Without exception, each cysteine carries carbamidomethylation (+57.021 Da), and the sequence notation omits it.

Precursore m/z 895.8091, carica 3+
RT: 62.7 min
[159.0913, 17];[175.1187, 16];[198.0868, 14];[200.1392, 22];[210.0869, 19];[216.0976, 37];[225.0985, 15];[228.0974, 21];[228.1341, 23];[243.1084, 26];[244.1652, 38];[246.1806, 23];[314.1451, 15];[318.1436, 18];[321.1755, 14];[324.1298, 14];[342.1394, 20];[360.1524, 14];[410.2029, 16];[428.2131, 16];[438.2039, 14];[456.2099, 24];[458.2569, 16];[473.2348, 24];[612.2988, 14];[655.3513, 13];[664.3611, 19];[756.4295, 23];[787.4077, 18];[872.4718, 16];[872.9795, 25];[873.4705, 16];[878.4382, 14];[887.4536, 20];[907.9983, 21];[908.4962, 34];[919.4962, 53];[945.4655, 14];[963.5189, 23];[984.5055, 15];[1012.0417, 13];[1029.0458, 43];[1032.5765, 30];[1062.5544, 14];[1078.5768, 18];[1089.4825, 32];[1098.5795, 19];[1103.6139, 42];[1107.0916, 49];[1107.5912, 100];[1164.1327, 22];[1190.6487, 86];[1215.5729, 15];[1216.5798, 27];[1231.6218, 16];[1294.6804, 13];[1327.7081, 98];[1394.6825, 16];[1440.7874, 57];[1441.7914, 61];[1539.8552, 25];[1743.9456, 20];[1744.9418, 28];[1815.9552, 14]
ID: GSTNLGVNQAGFVLHSAIYAARPDVK
Est. probability: 0.99
PTMs: none; Chemical formula: C119H189N35O36; Theoretical neutral mass: 2684.4034 Da; Precursor error: +0.8 ppm; Matched intensity: 73%; Stretches of unproven order: G1-N4, N8-Q9, G11-F12, A20-R22, P23-D24, V25-K26
Identified fragments: 246.1806 = y2 +VK; 458.2569 = y4 +PD; 756.4295 = y7 +AAR; 919.4962 = y8 +Y; 1032.5765 = y9 +I; 1103.6139 = y10 +A; 1190.6487 = y11 +S; 1327.7081 = y12 +H; 664.3611 = y12²⁺; 1440.7874 = y13 +L; 1539.8552 = y14 +V; 1743.9456 = y16 +GF; 872.4718 = y16²⁺; 907.9983 = y17²⁺ +A; 1029.0458 = y19²⁺ +NQ; 1078.5768 = y20²⁺ +V; 1107.0916 = y21²⁺ +G; 360.1524 = b4; 473.2348 = b5 +L; 655.3513 = y12-H2O²⁺; 963.5189 = y18-NH3²⁺; 1098.5795 = y21-NH3²⁺; 228.0974 = b3-H2O; 342.1394 = b4-H2O; 456.2099 = b5-NH3; 612.2988 = b7-NH3; 198.0868 = int(TN-H2O); 200.1392 = int(NL-CO); 216.0976 = int(TN); 225.0985 = int(HS); 228.1341 = int(NL); 243.1084 = int(NQ); 314.1451 = int(NQA); 872.9795 = y16²⁺ iso1; 908.4962 = y17²⁺ iso1; 1107.5912 = y21²⁺ iso1; 1441.7914 = y13 iso1; 1744.9418 = y16 iso1

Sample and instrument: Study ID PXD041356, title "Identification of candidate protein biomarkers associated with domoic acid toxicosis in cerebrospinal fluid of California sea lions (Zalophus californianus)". This sample is of Zalophus californianus origin. Post-mortem CSF (100 µg protein) lysed in SDS/TEAB, reduced with DTT, alkylated with chloroacetamide, S-Trap trypsin digestion, C18 cleanup; nano-LC C18 65 min gradient on Orbitrap Fusion Lumos, positive mode, DDA with HCD. Sample conditions: material: cerebrospinal fluid; setting: stranded animals in rehabilitation, collected post-mortem. The proteins were cleaved with trypsin. The measurements were made on Orbitrap Fusion Lumos.